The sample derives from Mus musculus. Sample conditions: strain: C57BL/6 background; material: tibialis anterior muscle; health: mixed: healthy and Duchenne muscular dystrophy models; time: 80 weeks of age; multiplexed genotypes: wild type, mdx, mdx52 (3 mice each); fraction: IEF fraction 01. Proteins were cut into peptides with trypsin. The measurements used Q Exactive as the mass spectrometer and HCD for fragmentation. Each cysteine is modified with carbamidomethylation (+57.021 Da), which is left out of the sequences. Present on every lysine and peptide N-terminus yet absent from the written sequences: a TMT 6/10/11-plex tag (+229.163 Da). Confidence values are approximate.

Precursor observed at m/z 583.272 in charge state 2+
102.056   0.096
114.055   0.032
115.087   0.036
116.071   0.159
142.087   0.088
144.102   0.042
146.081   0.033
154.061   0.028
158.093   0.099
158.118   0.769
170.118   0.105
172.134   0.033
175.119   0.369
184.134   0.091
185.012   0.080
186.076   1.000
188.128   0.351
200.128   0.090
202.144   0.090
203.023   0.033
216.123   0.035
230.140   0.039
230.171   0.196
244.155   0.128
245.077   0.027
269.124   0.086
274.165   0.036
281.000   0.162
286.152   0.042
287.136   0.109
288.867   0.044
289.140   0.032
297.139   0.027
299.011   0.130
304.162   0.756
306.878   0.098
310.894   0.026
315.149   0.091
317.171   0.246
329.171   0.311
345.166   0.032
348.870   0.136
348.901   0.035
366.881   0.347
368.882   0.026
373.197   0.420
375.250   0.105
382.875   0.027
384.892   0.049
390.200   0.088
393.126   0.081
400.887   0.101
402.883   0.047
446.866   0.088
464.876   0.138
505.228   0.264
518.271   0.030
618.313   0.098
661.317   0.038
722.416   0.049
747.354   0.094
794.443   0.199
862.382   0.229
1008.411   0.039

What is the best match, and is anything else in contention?
CDLEDER 99%

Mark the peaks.
mz,ion
102.06,immonium E
158.09,y1-NH3
175.12,y1
230.17,tag ion
286.15,y2-H2O
287.14,y2-NH3
304.16,y2
390.20,b1
505.23,b2
618.31,b3
661.32,y5
747.35,b4
862.38,b5

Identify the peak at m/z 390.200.
Peak m/z 390.200 -> b1: the first residue (C), charge 1+.

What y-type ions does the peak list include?
y1, y2 and y5.